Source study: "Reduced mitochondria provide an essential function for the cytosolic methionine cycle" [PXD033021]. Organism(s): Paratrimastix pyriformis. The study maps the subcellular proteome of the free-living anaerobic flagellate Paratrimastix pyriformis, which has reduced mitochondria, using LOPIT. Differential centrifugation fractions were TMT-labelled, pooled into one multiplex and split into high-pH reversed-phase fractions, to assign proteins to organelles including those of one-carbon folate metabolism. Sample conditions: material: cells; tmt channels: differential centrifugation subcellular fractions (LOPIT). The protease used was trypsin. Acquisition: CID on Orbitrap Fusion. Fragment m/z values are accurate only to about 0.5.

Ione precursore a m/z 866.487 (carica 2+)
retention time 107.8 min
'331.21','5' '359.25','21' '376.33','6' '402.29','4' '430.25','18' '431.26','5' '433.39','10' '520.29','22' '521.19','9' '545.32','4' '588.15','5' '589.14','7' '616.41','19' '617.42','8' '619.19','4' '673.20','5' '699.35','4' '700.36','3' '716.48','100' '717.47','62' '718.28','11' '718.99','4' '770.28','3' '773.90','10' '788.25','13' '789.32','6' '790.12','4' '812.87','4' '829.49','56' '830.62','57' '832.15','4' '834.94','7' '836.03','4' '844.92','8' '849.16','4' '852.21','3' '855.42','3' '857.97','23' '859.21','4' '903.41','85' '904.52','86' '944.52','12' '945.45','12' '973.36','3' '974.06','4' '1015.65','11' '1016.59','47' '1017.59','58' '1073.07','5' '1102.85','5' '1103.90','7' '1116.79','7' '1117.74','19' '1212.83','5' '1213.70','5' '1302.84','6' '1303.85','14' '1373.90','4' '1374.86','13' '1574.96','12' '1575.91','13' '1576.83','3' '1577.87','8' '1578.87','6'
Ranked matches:
1) [+229.1629]-EAWTADIPVSGK[+229.1629] | 99%
Modifications: a TMT 6/10/11-plex tag on the N-terminus and a TMT 6/10/11-plex tag on K12
Theoretical neutral mass: 1730.9609 Da
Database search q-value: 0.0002
Neutral mass: 1730.959 Da
Order not fixed by the main ion series: P8-V9
Explained peaks: a1 (331.21); b1 (359.25); y1 (376.33); a2 (402.29); b2 (430.25); b2 iso1 (431.26); y2 (433.39); y3 (520.29); y3 iso1 (521.19); b3 (616.41); b3 iso1 (617.42); b4-H2O (699.35); y5 (716.48); b5-H2O (770.28); b5 (788.25); b5 iso1 (789.32); y6 (829.49); b6 (903.41); y7 (944.52); y8 (1015.65); b7 (1016.59); y9 (1116.79); b9 (1212.83); b9 iso1 (1213.70); y10 (1302.84); y11 (1373.90)